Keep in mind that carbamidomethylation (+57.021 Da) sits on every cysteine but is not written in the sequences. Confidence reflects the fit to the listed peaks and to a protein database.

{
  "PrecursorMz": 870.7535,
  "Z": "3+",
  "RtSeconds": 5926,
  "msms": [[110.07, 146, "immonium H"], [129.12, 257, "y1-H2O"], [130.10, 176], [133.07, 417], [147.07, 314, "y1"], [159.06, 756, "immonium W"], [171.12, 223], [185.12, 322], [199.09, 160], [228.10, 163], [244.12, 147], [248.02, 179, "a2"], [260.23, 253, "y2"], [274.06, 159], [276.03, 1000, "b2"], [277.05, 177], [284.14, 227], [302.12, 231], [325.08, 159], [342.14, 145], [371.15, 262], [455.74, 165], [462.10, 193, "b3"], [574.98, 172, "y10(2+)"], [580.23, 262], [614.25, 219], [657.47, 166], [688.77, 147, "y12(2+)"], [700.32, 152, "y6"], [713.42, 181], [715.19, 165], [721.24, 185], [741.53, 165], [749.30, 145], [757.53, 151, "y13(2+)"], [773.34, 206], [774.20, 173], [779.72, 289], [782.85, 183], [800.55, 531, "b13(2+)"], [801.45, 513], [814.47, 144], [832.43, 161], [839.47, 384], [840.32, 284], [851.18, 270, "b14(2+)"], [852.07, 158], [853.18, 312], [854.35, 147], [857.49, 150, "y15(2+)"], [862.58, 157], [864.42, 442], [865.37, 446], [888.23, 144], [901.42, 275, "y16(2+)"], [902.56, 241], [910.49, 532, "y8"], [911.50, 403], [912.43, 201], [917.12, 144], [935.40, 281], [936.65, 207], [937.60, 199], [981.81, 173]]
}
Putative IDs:
1. DCWSTCSLSHDIHTPINVQVLK	99%
Modified residues: only the fixed ones | Calculated monoisotopic mass: 2609.2366 Da | Precursor error: +0.8 ppm | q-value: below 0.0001 | Precursor neutral mass: 2609.239 Da | Stretches of unproven order: D1-C2, S4-C6, L8-S9, D11-I12, P15-I16, N17-V20

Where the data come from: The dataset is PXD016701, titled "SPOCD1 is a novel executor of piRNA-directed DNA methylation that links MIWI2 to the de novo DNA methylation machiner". The sample analysed here came from Mus musculus. Conditions of this sample: material: foetal testis; time: embryonic day 16.5; genotype: Spocd1 HA-tagged (Spocd1HA/+); treatment: benzonase; extract: anti-HA immunoprecipitation. The proteins underwent trypsin digestion. The fragmentation method was HCD, and the measurements were made on Orbitrap Fusion Lumos. Fragment masses are of low resolution, good to about 0.5 m/z.